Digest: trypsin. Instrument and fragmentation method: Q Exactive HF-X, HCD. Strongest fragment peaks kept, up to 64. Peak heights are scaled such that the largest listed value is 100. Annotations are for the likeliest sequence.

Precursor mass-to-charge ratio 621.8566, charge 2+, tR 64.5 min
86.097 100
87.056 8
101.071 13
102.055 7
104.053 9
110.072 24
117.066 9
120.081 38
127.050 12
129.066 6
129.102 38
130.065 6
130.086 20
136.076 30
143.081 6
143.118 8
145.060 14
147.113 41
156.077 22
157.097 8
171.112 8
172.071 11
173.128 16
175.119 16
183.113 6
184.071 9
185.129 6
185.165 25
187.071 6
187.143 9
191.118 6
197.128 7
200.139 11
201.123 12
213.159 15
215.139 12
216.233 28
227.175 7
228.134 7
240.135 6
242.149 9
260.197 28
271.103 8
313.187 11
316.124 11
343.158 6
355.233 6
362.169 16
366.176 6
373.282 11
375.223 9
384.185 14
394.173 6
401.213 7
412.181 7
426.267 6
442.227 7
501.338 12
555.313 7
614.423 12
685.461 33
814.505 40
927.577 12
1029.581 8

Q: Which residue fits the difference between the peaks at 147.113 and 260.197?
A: gap=113.084; residue=leucine or isoleucine (L/I); residue mass=113.084

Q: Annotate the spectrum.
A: y1 +K = 147.113, y2 +I = 260.197, y3 +I = 373.282, y4 +Q = 501.338, y5 +I = 614.423, y6 +A = 685.461, y7 +E = 814.505, y8 +L = 927.577, b2 +GS = 145.060, b4 +GN = 316.124, y1-H2O = 129.102, y1-NH3 = 130.086, b2-H2O = 127.050, b3-H2O = 184.071, b5-NH3 = 412.181, a2 = 117.066, AIQ internal = 313.187, IQI internal = 355.233, AIQI internal = 426.267, EAIQ internal = 442.227, L/I immonium = 86.097, N immonium = 87.056, Q immonium = 101.071, E immonium = 102.055

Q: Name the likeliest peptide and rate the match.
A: GSGNLEAIQIIK, 99%

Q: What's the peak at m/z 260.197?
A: The peak at m/z 260.197 comes from y2, that is, the last 2 residues (IK), charge 1+.

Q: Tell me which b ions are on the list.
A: b2 and b4.

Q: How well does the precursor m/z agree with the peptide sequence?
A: The expected m/z is 621.8563, making the error +0.6 ppm.